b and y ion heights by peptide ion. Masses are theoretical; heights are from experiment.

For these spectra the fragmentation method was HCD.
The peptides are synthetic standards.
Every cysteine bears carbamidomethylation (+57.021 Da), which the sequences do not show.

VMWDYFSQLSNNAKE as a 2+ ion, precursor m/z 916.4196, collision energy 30
	148.060   7% [y1]
	231.116   53% [b2]
	276.155   40% [y2]
	347.193   21% [y3]
	461.235   29% [y4]
	532.222   29% [b4]
	575.278   28% [y5]
	662.310   80% [y6]
	695.286   16% [b5]
	775.394   37% [y7]
	903.453   23% [y8]
	990.485   100% [y9]
	1137.553   55% [y10]
	1300.617   33% [y11]
	1415.644   35% [y12]
	1601.723   20% [y13]

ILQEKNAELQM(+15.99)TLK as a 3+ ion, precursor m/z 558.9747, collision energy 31
	147.113   17% [y1]
	227.175   53% [b2]
	260.197   8% [y2]
	355.234   8% [b3]
	361.245   10% [y3]
	375.215   7% [y6^2]
	484.277   5% [b4]
	508.280   20% [y4]
	596.324   30% [y10^2]
	636.339   42% [y5]
	660.845   33% [y11^2]
	708.364   13% [b12^2]
	724.874   73% [y12^2]
	726.414   2% [b6]
	749.423   77% [y6]
	781.416   100% [y13^2]
	797.452   8% [b7]
	878.465   20% [y7]
	926.494   15% [b8]
	949.502   20% [y8]
	1063.545   27% [y9]
	1191.640   8% [y10]
	1320.683   2% [y11]

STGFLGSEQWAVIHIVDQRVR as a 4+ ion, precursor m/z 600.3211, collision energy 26
	175.119   3% [y1]
	189.087   48% [b2]
	246.108   13% [b3]
	279.677   56% [y4^2]
	393.177   24% [b4]
	412.251   2% [y10^3]
	435.930   3% [y11^3]
	443.267   3% [y7^2]
	497.956   5% [y12^3]
	506.261   16% [b5]
	511.796   15% [y8^2]
	540.642   5% [y13^3]
	558.347   7% [y4]
	563.282   1% [b6]
	568.338   21% [y9^2]
	583.657   7% [y14^3]
	612.667   22% [y15^3]
	617.873   39% [y10^2]
	631.674   100% [y16^3]
	653.391   79% [y11^2]
	669.369   99% [y17^3]
	718.392   14% [y18^3]
	737.399   24% [y19^3]
	746.431   84% [y12^2]
	772.442   1% [y6]
	810.460   39% [y13^2]
	874.981   19% [y14^2]
	907.416   3% [b9]
	918.497   21% [y15^2]
	920.965   3% [b17^2]
	947.008   86% [y16^2]
	1003.550   19% [y17^2]

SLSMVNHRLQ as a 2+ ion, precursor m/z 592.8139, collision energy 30
	147.076   100% [y1]
	201.123   20% [b2]
	260.160   6% [y2]
	288.155   13% [b3]
	383.720   5% [y6^2]
	416.262   8% [y3]
	449.240   17% [y7^2]
	463.237   9% [b8^2]
	492.756   42% [y8^2]
	549.298   4% [y9^2]
	553.320   12% [y4]
	667.363   31% [y5]
	766.432   18% [y6]
	769.366   3% [b7]
	897.472   10% [y7]
	925.467   4% [b8]
	984.504   27% [y8]

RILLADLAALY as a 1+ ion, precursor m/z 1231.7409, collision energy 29
	270.192   2% [b2]
	383.277   2% [b3]
	496.361   2% [b4]
	567.398   5% [b5]
	682.425   100% [b6]
	795.509   4% [b7]
	866.546   3% [b8]
	937.583   6% [b9]
	1050.667   13% [b10]

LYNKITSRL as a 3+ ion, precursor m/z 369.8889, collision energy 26
	132.102   13% [y1]
	277.155   5% [b2]
	359.235   22% [y6^2]
	375.235   18% [y3]
	416.256   38% [y7^2]
	476.283   100% [y4]
	497.788   86% [y8^2]
	519.293   11% [b4]
	589.367   79% [y5]
	717.462   28% [y6]
	831.505   6% [y7]

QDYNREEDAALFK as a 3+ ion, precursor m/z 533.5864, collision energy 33
	147.113   75% [y1]
	204.136   2% [y3^2]
	239.655   1% [y4^2]
	244.093   10% [b2]
	275.173   1% [y5^2]
	294.181   100% [y2]
	407.265   32% [y3]
	478.302   36% [y4]
	525.710   3% [b8^2]
	539.780   28% [y9^2]
	549.340   40% [y5]
	561.228   3% [b9^2]
	596.801   55% [y10^2]
	664.366   33% [y6]
	677.300   1% [b5]
	678.333   55% [y11^2]
	726.823   3% [b12^2]
	735.847   35% [y12^2]
	793.409   12% [y7]
	922.452   4% [y8]
	935.385   1% [b7]
	1192.487   4% [b10]

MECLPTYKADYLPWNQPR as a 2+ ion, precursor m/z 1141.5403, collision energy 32
	175.119   5% [y1]
	261.090   18% [b2]
	272.172   14% [y2]
	400.230   7% [y3]
	421.121   84% [b3]
	514.273   7% [y4]
	534.205   14% [b4]
	694.359   5% [y11^2]
	700.353   7% [y5]
	732.305   2% [b6]
	775.891   5% [y12^2]
	797.405   100% [y6]
	826.415   5% [y13^2]
	874.941   66% [y14^2]
	895.369   5% [b7]
	910.489   23% [y7]
	931.483   14% [y15^2]
	1011.499   14% [y16^2]
	1073.553   52% [y8]
	1076.020   5% [y17^2]
	1094.501   7% [b9]
	1188.580   39% [y9]
	1209.528   11% [b10]
	1259.617   75% [y10]
	1372.591   2% [b11]
	1387.712   43% [y11]
	1550.775   18% [y12]
	1651.823   14% [y13]
	1748.875   95% [y14]
	1861.960   2% [y15]

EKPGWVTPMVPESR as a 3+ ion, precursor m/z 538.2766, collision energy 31
	175.119   5% [y1]
	244.627   32% [y4^2]
	258.145   2% [b2]
	262.151   16% [y2]
	294.161   2% [y5^2]
	391.194   8% [y3]
	408.208   19% [y7^2]
	448.237   2% [b8^2]
	458.731   2% [y8^2]
	488.246   100% [y4]
	563.292   1% [b10^2]
	587.315   20% [y5]
	598.298   4% [b5]
	601.305   3% [y10^2]
	697.367   6% [b6]
	718.355   11% [y6]
	742.390   2% [y13^2]
	798.414   7% [b7]
	815.408   33% [y7]
	916.456   3% [y8]
	1026.508   11% [b9]
	1125.576   2% [b10]

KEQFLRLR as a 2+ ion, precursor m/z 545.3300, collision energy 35
	175.119   100% [y1]
	258.145   11% [b2]
	288.203   30% [y2]
	386.203   7% [b3]
	401.732   3% [b6^2]
	416.761   87% [y6^2]
	444.304   7% [y3]
	481.283   43% [y7^2]
	557.388   8% [y4]
	646.356   3% [b5]
	704.457   16% [y5]
	802.457   21% [b6]
	832.515   18% [y6]
	915.541   15% [b7]
	961.558   21% [y7]

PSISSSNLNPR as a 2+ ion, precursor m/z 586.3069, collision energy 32
	175.119   8% [y1]
	185.092   42% [b2]
	272.172   12% [y2]
	298.176   9% [b3]
	385.208   8% [b4]
	386.215   7% [y3]
	472.240   2% [b5]
	499.299   5% [y4]
	613.342   8% [y5]
	673.315   2% [b7]
	700.374   17% [y6]
	787.406   36% [y7]
	874.438   100% [y8]
	987.522   40% [y9]
	1074.554   49% [y10]

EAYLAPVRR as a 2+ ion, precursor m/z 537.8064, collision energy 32
	175.119   99% [y1]
	201.087   63% [b2]
	264.174   25% [y4^2]
	299.693   25% [y5^2]
	331.220   3% [y2]
	356.235   26% [y6^2]
	364.150   81% [b3]
	430.288   3% [y3]
	437.767   66% [y7^2]
	473.285   99% [y8^2]
	477.234   15% [b4]
	527.341   100% [y4]
	548.271   7% [b5]
	598.378   57% [y5]
	711.462   29% [y6]
	874.526   10% [y7]
	900.494   23% [b8]
	945.563   1% [y8]